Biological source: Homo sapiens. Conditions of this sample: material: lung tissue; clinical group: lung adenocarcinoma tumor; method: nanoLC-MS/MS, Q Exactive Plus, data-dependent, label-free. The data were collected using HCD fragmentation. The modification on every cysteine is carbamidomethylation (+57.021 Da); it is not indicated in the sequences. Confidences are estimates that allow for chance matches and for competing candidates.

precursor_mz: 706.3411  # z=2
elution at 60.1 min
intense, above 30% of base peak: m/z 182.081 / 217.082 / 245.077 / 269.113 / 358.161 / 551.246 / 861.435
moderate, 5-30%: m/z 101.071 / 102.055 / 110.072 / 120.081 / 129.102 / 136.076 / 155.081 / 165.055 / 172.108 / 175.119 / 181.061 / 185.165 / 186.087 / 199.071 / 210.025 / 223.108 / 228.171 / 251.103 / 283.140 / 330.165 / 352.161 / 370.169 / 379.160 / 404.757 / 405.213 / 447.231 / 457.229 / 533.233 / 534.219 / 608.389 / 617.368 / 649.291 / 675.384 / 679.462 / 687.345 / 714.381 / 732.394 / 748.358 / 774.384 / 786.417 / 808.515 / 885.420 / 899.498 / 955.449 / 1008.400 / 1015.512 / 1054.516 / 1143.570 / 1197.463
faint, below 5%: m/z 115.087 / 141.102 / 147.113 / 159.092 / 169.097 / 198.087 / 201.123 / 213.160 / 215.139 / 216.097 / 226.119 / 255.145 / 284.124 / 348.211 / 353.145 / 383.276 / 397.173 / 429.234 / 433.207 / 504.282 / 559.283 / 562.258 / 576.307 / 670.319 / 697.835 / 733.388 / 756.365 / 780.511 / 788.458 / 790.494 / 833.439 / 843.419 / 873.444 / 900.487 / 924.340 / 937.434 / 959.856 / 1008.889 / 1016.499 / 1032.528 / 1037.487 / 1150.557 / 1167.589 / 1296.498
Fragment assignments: 245.077 = b2, 269.113 = y2, 358.161 = b3, 551.246 = y5, 182.081 = y1, 861.435 = b7, 217.082 = a2, 283.140 = int PGQ, 136.076 = immonium Y, 955.449 = y8, 457.229 = b4, 101.071 = immonium Q, 732.394 = b6, 370.169 = int PGQS, 534.219 = y5-17, 120.081 = immonium F, 1015.512 = b9, 1054.516 = y9, 1143.570 = b10, 533.233 = y5-18, 405.213 = int KFE, 228.171 = int VK, 714.381 = b6-18, 102.055 = immonium E, 251.103 = y2-18, 185.165 = int LV-28, 186.087 = int GQ, 330.165 = a3, 379.160 = y3-18, 155.081 = int PG, 216.097 = int QS, 504.282 = int VKFE, 843.419 = b7-18, 429.234 = a4, 937.434 = y8-18, 1037.487 = y9-17, 213.160 = int LV, 833.439 = a7, 284.124 = int EPG, 397.173 = y3, 198.087 = int QS-18
Putative IDs:
1. DELVKFEPGQSY (almost certain, 99%)
Mods: none | Calculated monoisotopic mass: 1410.6667 Da | Precursor mass error: +0.7 ppm | Protein match: Collagen alpha-1(VI) chain (COL6A1, P12109) | Protein positions: 648-659 | Organism: Homo sapiens | Order not shown by the fragments: D1-E2, K5-F6, P8-G9